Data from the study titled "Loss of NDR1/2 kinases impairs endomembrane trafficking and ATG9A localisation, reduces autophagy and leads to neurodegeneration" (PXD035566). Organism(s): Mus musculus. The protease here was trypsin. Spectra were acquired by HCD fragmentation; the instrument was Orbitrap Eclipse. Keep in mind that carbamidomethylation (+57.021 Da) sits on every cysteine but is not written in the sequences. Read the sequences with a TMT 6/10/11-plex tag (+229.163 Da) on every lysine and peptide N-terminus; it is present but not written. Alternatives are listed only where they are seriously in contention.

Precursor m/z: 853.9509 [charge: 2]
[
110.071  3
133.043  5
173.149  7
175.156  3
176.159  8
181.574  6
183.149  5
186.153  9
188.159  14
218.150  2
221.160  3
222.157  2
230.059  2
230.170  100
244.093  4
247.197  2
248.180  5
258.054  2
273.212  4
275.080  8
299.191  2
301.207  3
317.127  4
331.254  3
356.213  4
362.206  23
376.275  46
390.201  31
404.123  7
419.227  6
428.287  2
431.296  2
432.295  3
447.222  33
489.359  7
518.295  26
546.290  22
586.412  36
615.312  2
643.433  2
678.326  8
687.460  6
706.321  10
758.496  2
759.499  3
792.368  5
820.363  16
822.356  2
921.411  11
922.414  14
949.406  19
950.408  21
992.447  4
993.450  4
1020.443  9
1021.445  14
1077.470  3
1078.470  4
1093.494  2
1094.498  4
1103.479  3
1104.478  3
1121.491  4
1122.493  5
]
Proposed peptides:
- CGVCNEATPIK (very strong, 99%)
Elemental formula: C66[13C]8H125N17[15N]2O22S2
Precursor mass error: -1.4 ppm
Share of listed intensity explained: 76%
Bond coverage: 10 of 10
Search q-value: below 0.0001
Protein: Type 1 phosphatidylinositol 4,5-bisphosphate 4-phosphatase (Pip4p1, Q3TWL2)
Location: 111-121
Fragment annotation:
m/z 376.275: y(1)
m/z 489.359: y(2)
m/z 586.412: y(3)
m/z 687.460: y(4)
m/z 758.496: y(5)
m/z 390.201: b(1)
m/z 447.222: b(2)
m/z 546.290: b(3)
m/z 706.321: b(4)
m/z 820.363: b(5)
m/z 949.406: b(6)
m/z 1020.443: b(7)
m/z 1121.491: b(8)
m/z 1103.479: b(8)-H2O
m/z 362.206: a(1)
m/z 419.227: a(2)
m/z 518.295: a(3)
m/z 678.326: a(4)
m/z 792.368: a(5)
m/z 921.411: a(6)
m/z 992.447: a(7)
m/z 1093.494: a(8)
m/z 244.093: NE internal
m/z 275.080: CN internal
m/z 317.127: GVC internal
m/z 404.123: CNE internal
m/z 133.043: immonium C(cam)
m/z 230.170: cleaved tag
m/z 950.408: b(6) M+1
m/z 993.450: a(7) M+1
m/z 1104.478: b(8)-H2O M+1